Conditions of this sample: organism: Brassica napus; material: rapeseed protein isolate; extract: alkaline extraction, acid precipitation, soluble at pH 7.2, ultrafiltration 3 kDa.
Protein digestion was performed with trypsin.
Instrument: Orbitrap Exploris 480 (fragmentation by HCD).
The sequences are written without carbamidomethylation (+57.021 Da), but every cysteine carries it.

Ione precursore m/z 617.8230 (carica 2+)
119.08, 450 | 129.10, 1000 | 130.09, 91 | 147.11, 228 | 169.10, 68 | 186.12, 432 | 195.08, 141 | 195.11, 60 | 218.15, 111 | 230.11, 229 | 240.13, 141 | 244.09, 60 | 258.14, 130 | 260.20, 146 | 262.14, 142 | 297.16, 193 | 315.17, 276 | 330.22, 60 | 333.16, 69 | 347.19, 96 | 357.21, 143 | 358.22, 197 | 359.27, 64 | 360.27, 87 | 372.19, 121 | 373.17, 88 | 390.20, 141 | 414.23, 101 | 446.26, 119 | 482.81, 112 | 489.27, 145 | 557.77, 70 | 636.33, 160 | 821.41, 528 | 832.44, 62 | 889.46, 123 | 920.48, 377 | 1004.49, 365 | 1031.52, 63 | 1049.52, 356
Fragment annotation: {"y1": 147.11, "y2": 262.14, "y3": 390.20, "y4": 489.27, "y5": 636.33, "y7": 821.41, "y8": 920.48, "y9": 1049.52, "b2": 186.12, "b3": 315.17, "b4": 414.23, "y1-18": 129.10, "y1-17": 130.09, "y3-18": 372.19, "y3-17": 373.17, "y9-18": 1031.52, "b2-17": 169.10, "b3-18": 297.16, "int(KE-18)": 240.13, "int(QD)": 244.09, "int(KE)": 258.14, "int(GQF)": 333.16, "int(KEV)": 357.21}
Proposed peptides:
- GKEVGQFVQDK 99%
Modifications: none
Cleavages seen: 8 of 10